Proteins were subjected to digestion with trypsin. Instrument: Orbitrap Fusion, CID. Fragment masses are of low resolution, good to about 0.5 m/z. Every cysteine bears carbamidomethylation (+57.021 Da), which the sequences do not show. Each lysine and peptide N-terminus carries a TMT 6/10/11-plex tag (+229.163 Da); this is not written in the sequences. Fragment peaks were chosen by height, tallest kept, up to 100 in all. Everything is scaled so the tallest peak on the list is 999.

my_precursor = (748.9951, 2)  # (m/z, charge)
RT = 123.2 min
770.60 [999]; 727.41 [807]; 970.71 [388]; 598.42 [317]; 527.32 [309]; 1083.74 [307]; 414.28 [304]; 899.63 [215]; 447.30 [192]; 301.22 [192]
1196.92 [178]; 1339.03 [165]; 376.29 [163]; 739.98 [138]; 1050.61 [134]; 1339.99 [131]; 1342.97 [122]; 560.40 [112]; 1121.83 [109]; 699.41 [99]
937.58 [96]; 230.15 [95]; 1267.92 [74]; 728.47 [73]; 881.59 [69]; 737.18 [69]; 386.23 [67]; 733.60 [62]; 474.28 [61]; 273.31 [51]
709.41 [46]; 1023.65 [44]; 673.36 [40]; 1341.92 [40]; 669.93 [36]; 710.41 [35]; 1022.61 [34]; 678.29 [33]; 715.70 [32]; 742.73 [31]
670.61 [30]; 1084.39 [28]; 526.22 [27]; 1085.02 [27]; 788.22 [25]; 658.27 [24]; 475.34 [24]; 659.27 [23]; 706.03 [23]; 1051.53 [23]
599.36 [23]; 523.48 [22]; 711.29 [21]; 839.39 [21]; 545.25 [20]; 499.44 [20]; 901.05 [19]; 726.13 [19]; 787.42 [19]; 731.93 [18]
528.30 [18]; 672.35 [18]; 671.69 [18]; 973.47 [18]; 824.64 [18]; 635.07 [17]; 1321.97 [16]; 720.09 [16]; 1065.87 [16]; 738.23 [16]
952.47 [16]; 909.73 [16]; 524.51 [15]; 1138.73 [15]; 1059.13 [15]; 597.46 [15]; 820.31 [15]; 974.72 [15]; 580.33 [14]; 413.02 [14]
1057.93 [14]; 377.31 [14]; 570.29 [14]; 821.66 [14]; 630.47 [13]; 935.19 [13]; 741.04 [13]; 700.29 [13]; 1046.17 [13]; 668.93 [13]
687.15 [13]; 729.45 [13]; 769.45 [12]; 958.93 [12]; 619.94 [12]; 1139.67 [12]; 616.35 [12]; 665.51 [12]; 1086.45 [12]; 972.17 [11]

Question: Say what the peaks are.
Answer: [(273.31, "a1"), (301.22, "b1"), (376.29, "y1"), (377.31, "y1 isotope"), (414.28, "b2"), (447.30, "y2"), (499.44, "a3"), (527.32, "b3"), (528.30, "b3 isotope"), (560.40, "y3"), (598.42, "b4"), (599.36, "b4 isotope"), (673.36, "y4"), (699.41, "a5"), (709.41, "b5-H2O"), (727.41, "b5"), (728.47, "b5 isotope"), (739.98, "prec-H2O 2+"), (770.60, "y5"), (881.59, "y6-H2O"), (899.63, "y6"), (937.58, "b7"), (970.71, "y7"), (1022.61, "a8"), (1050.61, "b8"), (1051.53, "b8 isotope"), (1083.74, "y8"), (1121.83, "b9"), (1196.92, "y9")]

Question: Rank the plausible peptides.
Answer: AILAEPLLAK
Estimated confidence: near certain, 99%
Close rivals: none in contention

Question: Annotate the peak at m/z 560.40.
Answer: That peak, m/z 560.40, is y3: the last 3 residues (LAK), charge 1+.

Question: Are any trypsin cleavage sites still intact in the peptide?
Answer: No site was missed.